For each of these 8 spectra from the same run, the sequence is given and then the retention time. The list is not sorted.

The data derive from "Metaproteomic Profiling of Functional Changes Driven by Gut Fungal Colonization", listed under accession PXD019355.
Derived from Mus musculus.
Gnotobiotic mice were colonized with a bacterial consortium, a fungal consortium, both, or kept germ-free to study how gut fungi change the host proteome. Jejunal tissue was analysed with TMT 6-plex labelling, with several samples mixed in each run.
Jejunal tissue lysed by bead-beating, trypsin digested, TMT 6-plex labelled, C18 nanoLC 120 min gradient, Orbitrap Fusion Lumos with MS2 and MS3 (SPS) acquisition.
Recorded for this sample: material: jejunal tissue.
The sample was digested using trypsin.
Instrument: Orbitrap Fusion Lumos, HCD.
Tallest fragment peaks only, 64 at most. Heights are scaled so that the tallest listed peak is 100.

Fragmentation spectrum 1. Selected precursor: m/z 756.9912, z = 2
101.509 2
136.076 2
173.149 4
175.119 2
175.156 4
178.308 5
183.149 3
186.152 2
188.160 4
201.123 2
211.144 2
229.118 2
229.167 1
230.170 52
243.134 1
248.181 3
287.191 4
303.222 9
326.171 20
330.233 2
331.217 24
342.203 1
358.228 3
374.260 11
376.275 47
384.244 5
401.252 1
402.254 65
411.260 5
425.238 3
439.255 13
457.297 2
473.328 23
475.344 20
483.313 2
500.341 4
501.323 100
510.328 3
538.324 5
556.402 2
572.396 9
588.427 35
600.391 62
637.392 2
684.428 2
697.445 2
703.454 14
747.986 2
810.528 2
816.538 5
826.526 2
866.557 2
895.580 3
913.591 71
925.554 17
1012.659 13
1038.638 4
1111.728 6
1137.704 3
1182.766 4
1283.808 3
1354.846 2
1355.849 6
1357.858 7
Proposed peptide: (+229.16)-TAVVPLDLVK(+229.16) (confidence 99%)
Annotation: 183.149 internal PL-CO | 201.123 internal LD-CO | 211.144 internal PL | 229.118 internal LD | 230.170 cleaved tag | 303.222 a1 | 326.171 internal PLD | 331.217 b1 | 342.203 internal LDL | 374.260 a2 | 376.275 y1 | 384.244 b2-H2O | 402.254 b2 | 425.238 internal VPLD | 439.255 internal PLDL | 457.297 y6²⁺ | 473.328 a3 | 475.344 y2 | 483.313 b3-H2O | 501.323 b3 | 538.324 internal PLDLV | 572.396 a4 | 588.427 y3 | 600.391 b4 | 697.445 b5 | 703.454 y4 | 747.986 p-H2O²⁺ | 810.528 b6 | 816.538 y5 | 895.580 y6-H2O | 913.591 y6 | 925.554 b7 | 1012.659 y7 | 1038.638 b8 | 1111.728 y8 | 1137.704 b9 | 1182.766 y9
Elution time: 104.8 minutes

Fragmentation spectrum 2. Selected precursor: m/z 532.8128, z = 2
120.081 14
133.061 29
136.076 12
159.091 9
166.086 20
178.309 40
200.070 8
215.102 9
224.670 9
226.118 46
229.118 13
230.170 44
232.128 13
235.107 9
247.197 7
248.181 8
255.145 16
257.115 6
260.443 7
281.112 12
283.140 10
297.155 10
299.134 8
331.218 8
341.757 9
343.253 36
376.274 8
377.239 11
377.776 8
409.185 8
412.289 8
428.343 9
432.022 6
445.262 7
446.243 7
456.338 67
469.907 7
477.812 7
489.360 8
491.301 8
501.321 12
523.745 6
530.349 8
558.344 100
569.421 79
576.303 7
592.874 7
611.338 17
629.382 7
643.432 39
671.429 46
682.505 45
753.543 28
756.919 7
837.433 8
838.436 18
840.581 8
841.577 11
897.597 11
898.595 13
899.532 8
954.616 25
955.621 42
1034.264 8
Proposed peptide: (+229.16)-TIGGILDF (confidence 98%)
Annotation: 120.081 imm. F | 166.086 y1 | 230.170 cleaved tag | 281.112 y2 | 331.218 b1 | 501.321 b3 | 530.349 a4 | 558.344 b4 | 643.432 a5 | 671.429 b5 | 899.532 b7
Elution time: 125.7 minutes

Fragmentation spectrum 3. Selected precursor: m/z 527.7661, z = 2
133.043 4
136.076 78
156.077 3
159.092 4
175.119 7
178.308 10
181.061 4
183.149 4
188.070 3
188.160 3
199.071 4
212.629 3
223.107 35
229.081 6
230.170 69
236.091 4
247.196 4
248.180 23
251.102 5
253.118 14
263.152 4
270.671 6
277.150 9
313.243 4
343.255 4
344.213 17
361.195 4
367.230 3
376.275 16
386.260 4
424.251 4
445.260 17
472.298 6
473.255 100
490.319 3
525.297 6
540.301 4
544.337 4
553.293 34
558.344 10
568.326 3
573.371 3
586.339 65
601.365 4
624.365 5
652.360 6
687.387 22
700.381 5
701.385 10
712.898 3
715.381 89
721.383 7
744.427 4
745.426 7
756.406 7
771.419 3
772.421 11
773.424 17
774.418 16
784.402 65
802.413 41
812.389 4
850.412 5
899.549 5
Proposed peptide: (+229.16)-NELESYA (confidence 90%)
Annotation: 136.076 imm. Y | 223.107 internal SY-CO | 230.170 cleaved tag | 251.102 internal SY | 253.118 y2 | 344.213 b1 | 445.260 a2 | 473.255 b2 | 558.344 a3 | 568.326 b3-H2O | 586.339 b3 | 687.387 a4 | 715.381 b4 | 774.418 a5 | 784.402 b5-H2O | 802.413 b5
Elution time: 64.0 minutes

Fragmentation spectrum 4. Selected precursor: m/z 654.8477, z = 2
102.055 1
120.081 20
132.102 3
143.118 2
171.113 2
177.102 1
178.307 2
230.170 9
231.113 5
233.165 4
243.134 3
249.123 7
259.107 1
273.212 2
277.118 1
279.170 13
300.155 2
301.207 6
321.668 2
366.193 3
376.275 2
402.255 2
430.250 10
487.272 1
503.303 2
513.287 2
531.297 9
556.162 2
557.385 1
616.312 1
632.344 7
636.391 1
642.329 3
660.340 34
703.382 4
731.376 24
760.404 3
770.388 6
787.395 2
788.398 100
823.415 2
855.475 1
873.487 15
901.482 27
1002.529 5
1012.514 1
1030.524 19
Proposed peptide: (+229.16)-AETEAGLEFI (confidence 99%)
Annotation: 102.055 imm. E | 120.081 imm. F | 132.102 y1 | 143.118 internal GL-CO | 171.113 internal GL | 230.170 cleaved tag | 243.134 internal LE | 249.123 internal EF-CO | 259.107 internal EF-H2O | 273.212 a1 | 277.118 internal EF | 279.170 y2 | 300.155 internal GLE | 301.207 b1 | 402.255 a2 | 430.250 b2 | 503.303 a3 | 513.287 b3-H2O | 531.297 b3 | 632.344 a4 | 642.329 b4-H2O | 660.340 b4 | 703.382 a5 | 731.376 b5 | 760.404 a6 | 770.388 b6-H2O | 788.398 b6 | 873.487 a7 | 901.482 b7 | 1002.529 a8 | 1012.514 b8-H2O | 1030.524 b8
Elution time: 112.9 minutes

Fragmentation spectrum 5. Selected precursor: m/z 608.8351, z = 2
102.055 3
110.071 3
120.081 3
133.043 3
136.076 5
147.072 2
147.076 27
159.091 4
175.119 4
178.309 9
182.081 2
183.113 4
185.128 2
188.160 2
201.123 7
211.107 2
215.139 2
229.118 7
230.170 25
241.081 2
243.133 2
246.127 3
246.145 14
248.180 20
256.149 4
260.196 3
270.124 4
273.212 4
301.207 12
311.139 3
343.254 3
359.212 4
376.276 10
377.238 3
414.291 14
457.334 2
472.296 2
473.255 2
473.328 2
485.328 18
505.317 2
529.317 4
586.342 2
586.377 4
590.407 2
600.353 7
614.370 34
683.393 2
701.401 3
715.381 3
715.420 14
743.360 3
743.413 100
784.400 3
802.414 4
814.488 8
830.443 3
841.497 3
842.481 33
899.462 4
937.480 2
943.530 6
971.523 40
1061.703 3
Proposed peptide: (+229.16)-ALAEEVEVQ (confidence 99%)
Annotation: 102.055 imm. E | 147.076 y1 | 185.128 internal LA | 229.118 y2-NH3 | 230.170 cleaved tag | 246.145 y2 | 273.212 a1 | 301.207 b1 | 414.291 b2 | 457.334 a3 | 485.328 b3 | 586.377 a4 | 614.370 b4 | 715.420 a5 | 743.413 b5 | 814.488 a6 | 842.481 b6 | 943.530 a7 | 971.523 b7
Elution time: 77.8 minutes

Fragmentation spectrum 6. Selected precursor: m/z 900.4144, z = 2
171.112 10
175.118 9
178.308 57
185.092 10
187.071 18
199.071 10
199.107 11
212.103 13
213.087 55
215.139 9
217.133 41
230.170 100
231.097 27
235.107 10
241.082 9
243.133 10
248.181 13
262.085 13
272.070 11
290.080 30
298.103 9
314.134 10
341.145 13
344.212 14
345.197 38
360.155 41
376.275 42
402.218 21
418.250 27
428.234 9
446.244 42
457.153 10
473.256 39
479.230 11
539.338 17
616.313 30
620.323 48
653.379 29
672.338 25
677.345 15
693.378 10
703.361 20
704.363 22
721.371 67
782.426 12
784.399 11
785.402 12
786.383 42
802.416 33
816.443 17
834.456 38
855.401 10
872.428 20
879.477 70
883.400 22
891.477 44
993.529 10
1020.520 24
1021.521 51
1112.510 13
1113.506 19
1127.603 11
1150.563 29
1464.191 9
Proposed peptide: (+229.16)-NEFTLGEEC(+57.02)ELET (confidence 99%)
Annotation: 230.170 cleaved tag | 231.097 y2-H2O | 344.212 b1 | 473.256 b2 | 620.323 b3 | 693.378 a4 | 703.361 b4-H2O | 721.371 b4 | 816.443 b5-H2O | 834.456 b5 | 891.477 b6 | 1020.520 b7
Elution time: 99.9 minutes

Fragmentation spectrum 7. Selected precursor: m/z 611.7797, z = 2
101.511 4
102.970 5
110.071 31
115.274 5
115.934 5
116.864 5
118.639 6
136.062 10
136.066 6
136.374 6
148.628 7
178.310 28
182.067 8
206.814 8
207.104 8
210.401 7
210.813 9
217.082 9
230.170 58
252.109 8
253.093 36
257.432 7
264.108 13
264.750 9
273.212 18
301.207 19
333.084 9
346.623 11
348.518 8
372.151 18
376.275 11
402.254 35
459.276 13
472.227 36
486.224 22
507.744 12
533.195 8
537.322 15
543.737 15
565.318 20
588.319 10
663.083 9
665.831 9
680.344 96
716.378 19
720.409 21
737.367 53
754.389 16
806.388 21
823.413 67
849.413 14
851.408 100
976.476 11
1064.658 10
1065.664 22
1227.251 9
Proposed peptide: (+229.16)-ATYDGNHDT (confidence 98%)
Annotation: 110.071 imm. H | 217.082 y2-H2O | 230.170 cleaved tag | 252.109 internal NH | 253.093 internal HD | 273.212 a1 | 301.207 b1 | 372.151 y3 | 402.254 b2 | 486.224 b7-NH3²⁺ | 537.322 a3 | 543.737 b8-NH3²⁺ | 565.318 b3 | 680.344 b4 | 737.367 b5 | 823.413 a6 | 851.408 b6
Elution time: 16.6 minutes

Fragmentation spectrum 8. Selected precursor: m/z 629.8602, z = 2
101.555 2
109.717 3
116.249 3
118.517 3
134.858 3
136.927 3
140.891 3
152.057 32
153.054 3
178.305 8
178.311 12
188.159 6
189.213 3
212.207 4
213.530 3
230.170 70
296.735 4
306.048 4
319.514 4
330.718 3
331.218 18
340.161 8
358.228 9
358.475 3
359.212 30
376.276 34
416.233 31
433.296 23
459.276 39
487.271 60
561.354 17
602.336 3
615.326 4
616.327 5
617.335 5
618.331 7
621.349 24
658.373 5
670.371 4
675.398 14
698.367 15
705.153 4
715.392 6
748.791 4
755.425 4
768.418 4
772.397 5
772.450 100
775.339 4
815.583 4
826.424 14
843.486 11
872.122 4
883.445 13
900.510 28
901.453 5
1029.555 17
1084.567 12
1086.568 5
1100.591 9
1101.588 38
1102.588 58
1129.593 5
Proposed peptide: (+229.16)-EGAPNQGK(+229.16) (confidence 99%)
Annotation: 230.170 cleaved tag | 331.218 a1 | 340.161 internal PNQ | 359.212 b1 | 376.276 y1 | 416.233 b2 | 433.296 y2 | 459.276 a3 | 487.271 b3 | 561.354 y3 | 621.349 p-NH3²⁺ | 658.373 y4-NH3 | 670.371 a5 | 675.398 y4 | 698.367 b5 | 755.425 y5-NH3 | 772.450 y5 | 826.424 b6 | 843.486 y6 | 883.445 b7 | 900.510 y7
Elution time: 19.4 minutes